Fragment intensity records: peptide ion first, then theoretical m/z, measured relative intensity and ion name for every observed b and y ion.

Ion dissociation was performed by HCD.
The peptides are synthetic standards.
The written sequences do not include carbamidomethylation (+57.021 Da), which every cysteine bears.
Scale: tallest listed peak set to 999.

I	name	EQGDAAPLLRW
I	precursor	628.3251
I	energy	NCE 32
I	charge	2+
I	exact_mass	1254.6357
205.097, 20 (y1)
258.108, 70 (b2)
315.130, 20 (b3)
342.713, 60 (y5 2+)
361.198, 80 (y2)
474.282, 50 (y3)
587.366, 40 (y4)
684.419, 999 (y5)
755.456, 310 (y6)
826.493, 290 (y7)
941.520, 80 (y8)
998.542, 450 (y9)

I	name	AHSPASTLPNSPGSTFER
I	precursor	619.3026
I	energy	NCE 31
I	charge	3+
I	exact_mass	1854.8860
175.119, 90 (y1)
209.103, 180 (b2)
296.135, 200 (b3)
304.162, 20 (y2)
326.656, 20 (b7 2+)
383.198, 10 (b8 2+)
393.188, 20 (b4)
397.196, 430 (y7 2+)
440.712, 70 (y8 2+)
451.230, 40 (y3)
464.225, 70 (b5)
532.262, 30 (b11 2+)
546.259, 410 (y10 2+)
551.257, 30 (b6)
552.278, 70 (y4)
602.801, 10 (y11 2+)
639.310, 140 (y5)
652.305, 230 (b7)
696.331, 290 (y6)
703.339, 20 (b15 2+)
765.389, 380 (b8)
793.384, 999 (y7)
880.416, 340 (y8)
976.485, 60 (b10)
994.459, 200 (y9)
1063.517, 40 (b11)
1091.512, 460 (y10)

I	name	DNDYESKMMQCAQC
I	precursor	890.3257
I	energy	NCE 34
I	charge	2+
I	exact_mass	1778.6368
179.048, 999 (y1)
230.077, 430 (b2)
307.107, 240 (y2)
345.104, 879 (b3)
378.144, 60 (y3)
508.167, 150 (b4)
538.175, 90 (y4)
637.210, 150 (b5)
701.757, 30 (b11 2+)
724.242, 60 (b6)
852.337, 40 (b7)
983.378, 290 (b8)
1114.418, 80 (b9)
1143.441, 50 (y9)
1242.477, 80 (b10)
1272.484, 40 (y10)

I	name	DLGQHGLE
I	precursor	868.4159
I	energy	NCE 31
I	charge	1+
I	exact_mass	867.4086
229.118, 130 (b2)
414.198, 120 (b4)
455.225, 999 (y4)
551.257, 519 (b5)
608.279, 559 (b6)
640.305, 240 (y6)
721.363, 519 (b7)
753.389, 170 (y7)

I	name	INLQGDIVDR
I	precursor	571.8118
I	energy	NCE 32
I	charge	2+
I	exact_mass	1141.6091
175.119, 220 (y1)
228.134, 999 (b2)
290.146, 70 (y2)
341.218, 220 (b3)
389.214, 100 (y3)
401.706, 30 (y7 2+)
458.248, 40 (y8 2+)
469.277, 10 (b4)
502.298, 260 (y4)
617.325, 80 (y5)
674.347, 849 (y6)
802.405, 490 (y7)
915.489, 440 (y8)
1029.532, 130 (y9)

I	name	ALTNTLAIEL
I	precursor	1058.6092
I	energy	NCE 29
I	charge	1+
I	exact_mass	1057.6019
185.128, 160 (b2)
261.145, 62 (y2)
286.176, 370 (b3)
374.229, 74 (y3)
400.219, 493 (b4)
445.266, 25 (y4)
501.267, 913 (b5)
558.350, 37 (y5)
614.351, 666 (b6)
685.388, 999 (b7)
798.472, 333 (b8)
927.515, 99 (b9)

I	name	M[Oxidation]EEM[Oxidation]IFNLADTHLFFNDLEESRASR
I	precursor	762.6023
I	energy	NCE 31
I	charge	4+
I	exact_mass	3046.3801
175.119, 170 (y1)
277.085, 609 (b2)
288.664, 110 (y5 2+)
333.188, 50 (y3)
353.186, 60 (y6 2+)
406.128, 340 (b3)
474.249, 430 (y8 2+)
553.163, 200 (b4)
574.285, 140 (y14 3+)
576.321, 40 (y5)
588.784, 100 (y10 2+)
607.967, 320 (y15 3+)
646.310, 120 (y16 3+)
662.318, 260 (y11 2+)
666.247, 90 (b5)
669.989, 190 (y17 3+)
705.364, 50 (y6)
707.684, 180 (y18 3+)
735.852, 999 (y12 2+)
745.698, 310 (y19 3+)
792.394, 909 (y13 2+)
794.721, 559 (y20 3+)
813.316, 30 (b6)
832.415, 150 (y21 3+)
860.924, 390 (y14 2+)
881.427, 80 (y22 3+)
911.448, 480 (y15 2+)
947.490, 110 (y8)
968.961, 470 (y16 2+)
1004.480, 579 (y17 2+)
1061.022, 300 (y18 2+)
1062.517, 120 (y9)
1118.043, 300 (y19 2+)
1191.577, 270 (y20 2+)
1248.119, 100 (y21 2+)

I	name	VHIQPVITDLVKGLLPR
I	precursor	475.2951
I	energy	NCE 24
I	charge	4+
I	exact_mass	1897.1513
237.135, 30 (b2)
239.642, 20 (b4 2+)
272.172, 20 (y2)
288.169, 90 (b5 2+)
337.703, 70 (b6 2+)
350.219, 30 (b3)
371.233, 20 (y10 3+)
385.256, 10 (y3)
394.245, 10 (b7 2+)
408.927, 30 (y11 3+)
448.308, 30 (y8 2+)
474.301, 80 (y13 3+)
478.277, 340 (b4)
505.821, 80 (y9 2+)
555.361, 50 (y5)
556.345, 390 (y10 2+)
575.330, 50 (b5)
612.887, 999 (y11 2+)
662.422, 40 (y12 2+)
674.398, 100 (b6)
683.456, 40 (y6)
710.948, 30 (y13 2+)
782.525, 10 (y7)
787.482, 10 (b7)

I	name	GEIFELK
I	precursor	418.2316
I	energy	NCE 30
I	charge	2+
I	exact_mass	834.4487
147.113, 240 (y1)
187.071, 519 (b2)
260.197, 669 (y2)
268.658, 40 (y4 2+)
300.155, 50 (b3)
325.200, 50 (y5 2+)
389.239, 230 (y3)
536.308, 999 (y4)
649.392, 769 (y5)

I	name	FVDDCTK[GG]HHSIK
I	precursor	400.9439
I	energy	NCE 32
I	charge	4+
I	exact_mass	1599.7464
147.113, 709 (y1)
242.648, 180 (y4 2+)
247.144, 240 (b2)
260.197, 260 (y2)
311.177, 160 (y5 2+)
347.229, 609 (y3)
375.526, 80 (y8 3+)
413.868, 60 (y9 3+)
432.246, 160 (y6 2+)
452.210, 110 (y10 3+)
477.198, 70 (b4)
482.770, 270 (y7 2+)
484.288, 639 (y4)
562.785, 689 (y8 2+)
620.299, 519 (y9 2+)
621.347, 480 (y5)
677.812, 999 (y10 2+)
863.485, 120 (y6)
964.532, 70 (y7)
980.414, 60 (b7)

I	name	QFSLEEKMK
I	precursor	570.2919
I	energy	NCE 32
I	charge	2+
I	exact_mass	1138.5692
147.113, 999 (y1)
276.134, 222 (b2)
278.153, 537 (y2)
363.166, 92 (b3)
406.248, 333 (y3)
432.728, 278 (y7 2+)
497.239, 74 (b8 2+)
506.263, 92 (y8 2+)
535.291, 611 (y4)
664.333, 814 (y5)
777.417, 296 (y6)
864.450, 962 (y7)
1011.518, 130 (y8)

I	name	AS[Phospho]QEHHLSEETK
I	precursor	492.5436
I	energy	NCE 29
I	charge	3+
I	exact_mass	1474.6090
147.113, 310 (y1)
239.043, 20 (b2)
248.160, 999 (y2)
353.685, 40 (y6 2+)
377.203, 130 (y3)
422.214, 360 (y7 2+)
490.743, 440 (y8 2+)
506.246, 140 (y4)
555.265, 250 (y9 2+)
593.278, 779 (y5)
619.294, 70 (y10 2+)
706.362, 529 (y6)
843.421, 310 (y7)
980.480, 90 (y8)